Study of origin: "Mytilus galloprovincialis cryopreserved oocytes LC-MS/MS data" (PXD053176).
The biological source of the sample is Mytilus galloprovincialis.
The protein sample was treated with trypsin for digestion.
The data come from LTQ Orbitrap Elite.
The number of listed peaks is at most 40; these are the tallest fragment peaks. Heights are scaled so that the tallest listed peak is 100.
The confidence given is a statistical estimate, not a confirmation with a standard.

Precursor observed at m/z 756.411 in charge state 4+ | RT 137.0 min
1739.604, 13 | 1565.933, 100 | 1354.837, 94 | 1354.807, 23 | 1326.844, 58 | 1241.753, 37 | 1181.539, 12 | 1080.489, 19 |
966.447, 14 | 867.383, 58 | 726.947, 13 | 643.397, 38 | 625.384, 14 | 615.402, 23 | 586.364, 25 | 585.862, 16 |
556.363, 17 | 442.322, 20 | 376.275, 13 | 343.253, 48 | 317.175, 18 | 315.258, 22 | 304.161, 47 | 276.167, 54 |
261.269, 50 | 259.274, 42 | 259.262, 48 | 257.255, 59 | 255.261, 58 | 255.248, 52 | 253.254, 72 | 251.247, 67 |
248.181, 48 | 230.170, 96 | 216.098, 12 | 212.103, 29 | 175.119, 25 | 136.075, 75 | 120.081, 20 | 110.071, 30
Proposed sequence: ILFRPK[TMT6plex]ADALPNIYTNVGLDYDER (0.90)
Molecular formula: C135[13C]4H217N34[15N]O40; Calculated monoisotopic mass: 3021.6127 Da; Intensity explained: 42%; From protein: Prohibitin (MGAL_10B041228, A0A8B6G5S6); Organism: Mytilus galloprovincialis; Stretches of unproven order: I1-D8, P11-N12, I13-Y14, G18-D22
Labelled peaks:
m/z 175.12: y1
m/z 304.16: y2
m/z 867.38: y7
m/z 966.45: y8
m/z 1080.49: y9
m/z 1181.54: y10
m/z 585.86: b8²⁺
m/z 1241.75: b9
m/z 1354.84: b10
m/z 1565.93: b12
m/z 1326.84: a10
m/z 120.08: imm F
m/z 136.08: imm Y
m/z 230.17: whole tag